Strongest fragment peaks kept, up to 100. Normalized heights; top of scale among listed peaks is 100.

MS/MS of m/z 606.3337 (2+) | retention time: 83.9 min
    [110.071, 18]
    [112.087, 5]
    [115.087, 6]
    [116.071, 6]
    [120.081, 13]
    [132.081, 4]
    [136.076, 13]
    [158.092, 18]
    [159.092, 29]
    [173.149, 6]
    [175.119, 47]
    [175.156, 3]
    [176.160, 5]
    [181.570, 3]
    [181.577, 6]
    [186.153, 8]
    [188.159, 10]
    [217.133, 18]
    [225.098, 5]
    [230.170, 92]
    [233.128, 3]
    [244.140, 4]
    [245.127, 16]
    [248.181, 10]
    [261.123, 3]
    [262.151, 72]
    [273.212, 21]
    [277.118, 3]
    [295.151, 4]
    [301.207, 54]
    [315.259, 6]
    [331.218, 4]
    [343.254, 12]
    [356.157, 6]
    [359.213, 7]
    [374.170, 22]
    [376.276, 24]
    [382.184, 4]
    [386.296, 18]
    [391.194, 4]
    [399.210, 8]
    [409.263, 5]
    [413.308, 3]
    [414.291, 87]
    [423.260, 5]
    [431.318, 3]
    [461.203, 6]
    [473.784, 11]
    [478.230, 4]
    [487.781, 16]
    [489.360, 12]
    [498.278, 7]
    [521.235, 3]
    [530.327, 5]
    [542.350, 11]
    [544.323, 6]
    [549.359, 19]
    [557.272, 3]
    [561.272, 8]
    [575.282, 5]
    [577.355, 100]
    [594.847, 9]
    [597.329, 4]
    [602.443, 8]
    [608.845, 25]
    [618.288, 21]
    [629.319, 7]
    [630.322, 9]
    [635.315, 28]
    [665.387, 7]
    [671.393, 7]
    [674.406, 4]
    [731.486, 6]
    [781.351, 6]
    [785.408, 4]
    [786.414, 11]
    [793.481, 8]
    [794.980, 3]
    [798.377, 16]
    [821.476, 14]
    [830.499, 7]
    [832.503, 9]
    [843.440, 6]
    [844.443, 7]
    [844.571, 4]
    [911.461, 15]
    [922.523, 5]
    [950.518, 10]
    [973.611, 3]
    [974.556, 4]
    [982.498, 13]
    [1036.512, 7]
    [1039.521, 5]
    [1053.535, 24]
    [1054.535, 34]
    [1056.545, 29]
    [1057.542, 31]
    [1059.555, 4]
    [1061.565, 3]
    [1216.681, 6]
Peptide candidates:
  [+229.1629]-ALYPFESR: almost certain
Mods: a TMT 6/10/11-plex tag on the N-terminus | Elemental formula: C54[13C]4H87N12[15N]O15 | Calculated mass: 1210.6549 Da | Matched intensity: 55% | Bond coverage: 7 of 7 | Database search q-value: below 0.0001 | Protein: Intersectin-1 (Itsn1, Q9Z0R4) | Residues the ladder does not order: none
Fragment ions:
  175.119 y1
  262.151 y2
  391.194 y3
  635.315 y5
  798.377 y6
  911.461 y7
  301.207 b1
  414.291 b2
  577.355 b3
  674.406 b4
  821.476 b5
  950.518 b6
  158.092 y1-17
  244.140 y2-18
  245.127 y2-17
  374.170 y3-17
  521.235 y4-17
  261.123 y4-17^2+
  618.288 y5-17
  781.351 y6-17
  273.212 a1
  386.296 a2
  549.359 a3
  793.481 a5
  922.523 a6
  597.329 precursor-18^2+
  277.118 int(FE)
  461.203 int(PFES)
  112.087 Imm-R-17
  120.081 Imm-F
  136.076 Imm-Y
  230.170 cleaved tag
Likely co-fragmented peptide: [+229.1629]-EK[+229.1629]EELELLK[+229.1629], charge 3, m/z 606.71; its peaks: y1 376.276, y2 489.360, y3 602.443, y4 731.486, y5 844.571, y6 973.611, b4 974.556, b6 1216.681

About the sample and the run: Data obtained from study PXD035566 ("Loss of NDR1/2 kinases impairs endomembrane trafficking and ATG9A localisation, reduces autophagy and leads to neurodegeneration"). The material is from Mus musculus. Sample details: strain: C57BL/6J background; material: hippocampus; time: postnatal day 20; extract: total proteome (phospho-enrichment flow-through), high-pH reversed-phase fraction; tmt mix: 5 control and 5 Ndr1/2 double knockout hippocampi; fraction: high-pH fraction 4. Digestion of the proteins employed trypsin. Tandem mass spectra were obtained on Orbitrap Eclipse by means of HCD fragmentation.